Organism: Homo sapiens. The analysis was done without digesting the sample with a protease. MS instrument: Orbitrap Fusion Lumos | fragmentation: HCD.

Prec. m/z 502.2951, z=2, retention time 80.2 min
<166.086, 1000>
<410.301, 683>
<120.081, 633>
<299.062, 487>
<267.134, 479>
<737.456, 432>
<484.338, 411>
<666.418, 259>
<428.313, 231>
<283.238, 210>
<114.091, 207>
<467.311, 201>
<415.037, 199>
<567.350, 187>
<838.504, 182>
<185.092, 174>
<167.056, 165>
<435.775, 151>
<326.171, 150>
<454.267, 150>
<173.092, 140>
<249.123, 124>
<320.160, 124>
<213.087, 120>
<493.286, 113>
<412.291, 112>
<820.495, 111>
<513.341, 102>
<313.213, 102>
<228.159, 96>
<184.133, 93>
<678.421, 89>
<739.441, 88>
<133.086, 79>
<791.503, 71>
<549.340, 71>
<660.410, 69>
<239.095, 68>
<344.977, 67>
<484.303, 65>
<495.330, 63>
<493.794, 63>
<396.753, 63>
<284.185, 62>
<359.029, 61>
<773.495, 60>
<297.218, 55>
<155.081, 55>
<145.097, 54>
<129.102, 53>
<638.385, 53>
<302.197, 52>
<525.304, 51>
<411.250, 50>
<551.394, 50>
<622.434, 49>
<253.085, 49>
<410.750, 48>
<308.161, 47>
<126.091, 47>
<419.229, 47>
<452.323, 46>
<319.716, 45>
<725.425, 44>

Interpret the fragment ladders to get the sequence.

Neutral precursor mass: 1002.576 Da, from m/z 502.2951 at charge 2+.

y ions in order from the C-terminus, measured from water plus a proton (19.018):
y1 166.086: +147.068 = F
y2 267.134: +101.048 = T
y ion 678.421: +411.287 = an unassigned stretch
y ion 791.503: +113.082 = L/I
What is left from the last y ion to MH+: 212.08 = a gap that may be D + P (this step gives no order)

b ladder as read from the N-terminus, with a proton (1.007) as the base:
b2 213.087: +212.080 = a gap that may be D + P (this step gives no order)
b3 326.171: +113.084 = L/I
b4 454.267: +128.096 = K
b5 567.350: +113.083 = L/I
b6 666.418: +99.068 = V
b7 737.456: +71.038 = A
b8 838.504: +101.048 = T
Last b ion to whole peptide (MH+, less water): 147.07 = F

That gives (212.080 Da)LKLVATF; these steps do not settle the rest. L is written for L/I.

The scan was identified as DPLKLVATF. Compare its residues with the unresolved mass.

212.080 Da is DP, whose residues add up to 212.080.
Calculated mass 1002.575 Da; observed 1002.576 Da.

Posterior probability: 0.99
Peak identities: 166.086 [y1], 120.081 [immonium F], 267.134 [y2], 737.456 [b7], 666.418 [b6], 567.350 [b5], 838.504 [b8], 185.092 [a2], 435.775 [y8-18^2+], 326.171 [b3], 454.267 [b4], 173.092 [internal AT], 249.123 [y2-18], 320.160 [y3-18], 213.087 [b2], 493.286 [parent-18^2+], 412.291 [internal KLVA], 820.495 [b8-18], 678.421 [y6], 791.503 [y7], 549.340 [b5-18], 660.410 [y6-18], 773.495 [y7-18], 155.081 [internal AT-18], 145.097 [internal AT-28], 411.250 [b8-18^2+ isotope], 551.394 [internal PLKLV], 410.750 [b8-18^2+], 308.161 [b3-18], 419.229 [y4-18], 452.323 [internal PLKL]